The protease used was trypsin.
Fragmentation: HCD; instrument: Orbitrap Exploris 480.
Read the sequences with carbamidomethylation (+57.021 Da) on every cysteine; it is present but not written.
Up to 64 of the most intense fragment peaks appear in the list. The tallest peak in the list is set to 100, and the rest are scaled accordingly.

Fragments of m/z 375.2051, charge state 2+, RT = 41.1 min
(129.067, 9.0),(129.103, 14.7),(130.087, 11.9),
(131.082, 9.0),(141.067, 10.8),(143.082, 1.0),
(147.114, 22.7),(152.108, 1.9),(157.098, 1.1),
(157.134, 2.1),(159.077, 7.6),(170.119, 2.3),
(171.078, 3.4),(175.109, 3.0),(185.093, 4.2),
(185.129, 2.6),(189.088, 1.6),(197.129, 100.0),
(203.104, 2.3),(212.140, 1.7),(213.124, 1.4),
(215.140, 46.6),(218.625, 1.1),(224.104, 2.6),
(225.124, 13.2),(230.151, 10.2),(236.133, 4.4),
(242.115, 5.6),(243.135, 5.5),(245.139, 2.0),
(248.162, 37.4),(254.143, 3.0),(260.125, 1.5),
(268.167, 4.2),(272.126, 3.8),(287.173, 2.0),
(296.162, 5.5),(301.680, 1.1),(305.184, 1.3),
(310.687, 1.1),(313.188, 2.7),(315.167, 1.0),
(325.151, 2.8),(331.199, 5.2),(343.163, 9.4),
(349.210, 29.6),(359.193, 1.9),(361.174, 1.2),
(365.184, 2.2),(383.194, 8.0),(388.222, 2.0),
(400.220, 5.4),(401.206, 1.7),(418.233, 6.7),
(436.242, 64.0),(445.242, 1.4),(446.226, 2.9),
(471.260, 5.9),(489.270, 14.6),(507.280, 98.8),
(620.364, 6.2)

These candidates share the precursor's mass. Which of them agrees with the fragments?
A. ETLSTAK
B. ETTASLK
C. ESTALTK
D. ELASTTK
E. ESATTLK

D (ELASTTK).

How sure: 99%
Matched peaks:
ion	m/z
y1-H2O	129.103
y1-NH3	130.087
AS-CO internal	131.082
AS-H2O internal	141.067
y1	147.114
LA-CO internal	157.134
AS internal	159.077
ST-H2O internal	171.078
TT-CO internal	175.109
TT-H2O internal	185.093
LA internal	185.129
ST internal	189.088
TT internal	203.104
a2	215.140
y4++	218.625
b2-H2O	225.124
y2-H2O	230.151
AST-H2O internal	242.115
b2	243.135
y5-H2O++	245.139
y2	248.162
y5++	254.143
AST internal	260.125
b3-H2O	296.162
y6-H2O++	301.680
y6++	310.687
y3-H2O	331.199
y3	349.210
ASTT internal	361.174
b4-H2O	383.194
b4	401.206
y4-H2O	418.233
y4	436.242
y5-H2O	489.270
y5	507.280
y6	620.364